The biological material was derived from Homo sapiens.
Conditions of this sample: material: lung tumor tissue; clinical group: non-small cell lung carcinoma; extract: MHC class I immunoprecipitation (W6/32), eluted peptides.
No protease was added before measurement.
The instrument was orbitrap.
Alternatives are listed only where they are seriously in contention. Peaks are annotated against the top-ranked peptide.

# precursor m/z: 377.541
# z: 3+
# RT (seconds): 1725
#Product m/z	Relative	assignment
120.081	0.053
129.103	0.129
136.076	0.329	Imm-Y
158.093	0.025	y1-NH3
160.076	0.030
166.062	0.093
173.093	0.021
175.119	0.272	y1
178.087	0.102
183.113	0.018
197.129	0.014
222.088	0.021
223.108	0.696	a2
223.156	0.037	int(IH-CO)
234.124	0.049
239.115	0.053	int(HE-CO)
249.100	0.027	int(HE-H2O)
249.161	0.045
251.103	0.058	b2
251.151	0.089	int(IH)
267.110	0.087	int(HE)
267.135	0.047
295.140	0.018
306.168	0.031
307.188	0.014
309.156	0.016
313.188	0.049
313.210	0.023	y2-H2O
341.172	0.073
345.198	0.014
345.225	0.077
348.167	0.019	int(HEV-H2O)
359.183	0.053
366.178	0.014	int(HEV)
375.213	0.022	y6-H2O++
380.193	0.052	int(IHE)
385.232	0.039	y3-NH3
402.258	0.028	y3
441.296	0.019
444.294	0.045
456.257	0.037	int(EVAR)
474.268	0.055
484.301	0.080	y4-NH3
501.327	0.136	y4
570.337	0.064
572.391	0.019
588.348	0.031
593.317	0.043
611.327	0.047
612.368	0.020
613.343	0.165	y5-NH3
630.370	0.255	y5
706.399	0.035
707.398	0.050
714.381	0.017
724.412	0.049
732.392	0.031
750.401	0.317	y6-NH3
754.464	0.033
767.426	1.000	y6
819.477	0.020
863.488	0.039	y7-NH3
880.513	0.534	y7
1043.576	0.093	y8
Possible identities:
  SYIHEVARR (confidence 99%)
Modified residues: none; Share of listed intensity explained: 75%; Cleavages seen: 7 of 8; Species: Homo sapiens; Measured neutral mass: 1129.601 Da